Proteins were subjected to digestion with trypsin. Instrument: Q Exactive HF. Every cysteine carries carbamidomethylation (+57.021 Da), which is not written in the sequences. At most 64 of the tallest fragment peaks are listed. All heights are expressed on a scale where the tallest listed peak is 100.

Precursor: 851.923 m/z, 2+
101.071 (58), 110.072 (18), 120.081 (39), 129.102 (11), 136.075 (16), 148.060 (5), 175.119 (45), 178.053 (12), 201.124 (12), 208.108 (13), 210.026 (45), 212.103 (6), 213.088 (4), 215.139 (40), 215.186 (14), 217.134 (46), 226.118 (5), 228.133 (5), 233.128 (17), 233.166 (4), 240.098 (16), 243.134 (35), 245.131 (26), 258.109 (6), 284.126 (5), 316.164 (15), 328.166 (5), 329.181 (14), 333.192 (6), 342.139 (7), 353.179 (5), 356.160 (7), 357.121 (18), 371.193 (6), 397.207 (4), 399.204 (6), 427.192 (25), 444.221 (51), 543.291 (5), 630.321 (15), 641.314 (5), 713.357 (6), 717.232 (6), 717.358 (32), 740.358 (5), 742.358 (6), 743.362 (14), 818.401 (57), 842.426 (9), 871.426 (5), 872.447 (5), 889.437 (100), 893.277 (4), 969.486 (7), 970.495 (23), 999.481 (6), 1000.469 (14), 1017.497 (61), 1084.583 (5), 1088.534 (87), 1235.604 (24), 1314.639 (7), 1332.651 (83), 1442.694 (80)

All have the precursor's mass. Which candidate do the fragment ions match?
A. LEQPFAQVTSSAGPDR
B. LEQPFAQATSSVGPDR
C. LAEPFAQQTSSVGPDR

(B)
The b and y ion matches total 9 for A, 13 for B and 6 for C.

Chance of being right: 0.99
Fragment matches:
101.071 immonium Q
120.081 immonium F
175.119 y1
213.088 int(PD)
215.139 a2
217.134 int(PF-CO)
226.118 int(QP)
240.098 int(EQ-H2O)
243.134 b2
245.131 int(PF)
258.109 int(EQ)
316.164 int(PFA)
353.179 b3-H2O
371.193 b3
427.192 y4-NH3
444.221 y4
543.291 y5
630.321 y6
717.358 y7
818.401 y8
871.426 y9-H2O
889.437 y9
999.481 y10-H2O
1000.469 y10-NH3
1017.497 y10
1088.534 y11
1235.604 y12
1314.639 y13-H2O
1332.651 y13
1442.694 y14-H2O